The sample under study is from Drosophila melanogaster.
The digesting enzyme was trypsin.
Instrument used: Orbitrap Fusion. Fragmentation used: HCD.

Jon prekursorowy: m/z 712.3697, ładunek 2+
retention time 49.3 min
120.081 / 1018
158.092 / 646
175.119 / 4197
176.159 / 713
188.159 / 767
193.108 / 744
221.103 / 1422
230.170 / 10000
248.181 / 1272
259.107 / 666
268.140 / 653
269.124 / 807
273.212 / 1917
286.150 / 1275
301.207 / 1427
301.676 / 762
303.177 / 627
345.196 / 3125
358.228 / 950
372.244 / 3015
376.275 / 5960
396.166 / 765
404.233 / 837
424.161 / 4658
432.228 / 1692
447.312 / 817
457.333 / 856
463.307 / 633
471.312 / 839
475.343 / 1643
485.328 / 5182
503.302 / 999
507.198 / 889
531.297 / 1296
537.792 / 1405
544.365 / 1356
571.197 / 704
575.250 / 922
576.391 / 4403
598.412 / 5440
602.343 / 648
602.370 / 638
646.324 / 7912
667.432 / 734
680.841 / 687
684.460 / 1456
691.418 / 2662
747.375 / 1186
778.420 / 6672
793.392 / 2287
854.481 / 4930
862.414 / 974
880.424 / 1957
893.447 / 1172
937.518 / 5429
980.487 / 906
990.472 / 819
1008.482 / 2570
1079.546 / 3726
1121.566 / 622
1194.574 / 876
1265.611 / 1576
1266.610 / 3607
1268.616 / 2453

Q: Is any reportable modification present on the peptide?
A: Yes. Modification(s): a TMT 6/10/11-plex tag on the N-terminus.

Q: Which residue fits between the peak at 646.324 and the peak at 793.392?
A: Here the gap is 147.068, a match for phenylalanine (F) with its residue mass of 147.068.

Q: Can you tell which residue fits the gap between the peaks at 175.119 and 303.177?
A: The residue mass of glutamine (Q) is 128.059, which matches the gap of 128.058.

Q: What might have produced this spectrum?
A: {"[TMT6plex]-DSVDFSQLQR": "high"}

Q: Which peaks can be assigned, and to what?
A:
- y1, 175.119
- y2, 303.177
- y6, 778.420
- y7, 893.447
- y9, 1079.546
- b1, 345.196
- b2, 432.228
- b3, 531.297
- b4, 646.324
- b5, 793.392
- b6, 880.424
- b7, 1008.482
- b8, 1121.566
- y1-NH3, 158.092
- y2-NH3, 286.150
- b6-H2O, 862.414
- b7-H2O, 990.472
- a2, 404.233
- a3, 503.302
- a7, 980.487
- imm. F, 120.081
- cleaved tag, 230.170

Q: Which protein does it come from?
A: GH24245p (Dmel\CG4610, Q9W245), residues 238 to 247.

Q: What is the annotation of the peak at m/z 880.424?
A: Peak m/z 880.424 -> b6: the first 6 residues (DSVDFS), charge 1+.

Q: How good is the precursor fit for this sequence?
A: The theoretical m/z is 712.3726, which gives an error of -4.0 ppm.

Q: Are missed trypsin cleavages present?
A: None were missed.